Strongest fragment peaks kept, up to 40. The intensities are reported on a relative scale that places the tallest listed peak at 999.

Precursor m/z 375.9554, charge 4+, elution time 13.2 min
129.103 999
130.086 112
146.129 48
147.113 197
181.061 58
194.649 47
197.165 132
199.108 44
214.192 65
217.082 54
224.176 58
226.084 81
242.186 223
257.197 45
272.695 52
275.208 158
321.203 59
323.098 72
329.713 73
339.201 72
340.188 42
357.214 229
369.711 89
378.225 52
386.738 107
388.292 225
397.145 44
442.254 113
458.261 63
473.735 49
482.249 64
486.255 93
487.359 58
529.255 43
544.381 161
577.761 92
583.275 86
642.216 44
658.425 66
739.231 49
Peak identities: y1 (147.113); y2 (275.208); y3 (388.292); y3^2 (194.649); y4 (487.359); y5 (544.381); y5^2 (272.695); y6 (658.425); y6^2 (329.713); y7^2 (386.738); b2 (242.186); b3 (357.214); b4 (486.255); y1-18 (129.103); y1-17 (130.086); y2-18 (257.197); y6-17^2 (321.203); y7-17^2 (378.225); y8-18^2 (442.254); b2-18 (224.176); b3-18 (339.201); b3-17 (340.188); b5-17 (583.275); a2 (214.192); a4 (458.261)
Potential peptides: {"KIDENENNGVLKK": "99%"}
Modifications: none
Formula: C63H109N19O23
Error: -1.2 ppm
Explained intensity: 78%
Backbone bonds with an ion: 10 of 12
Observed mass: 1499.792 Da
Residues the ladder does not order: K1-I2, N5-E6

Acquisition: Origin (species): Homo sapiens. Peptides were produced with trypsin as the protease. Fragmented using HCD.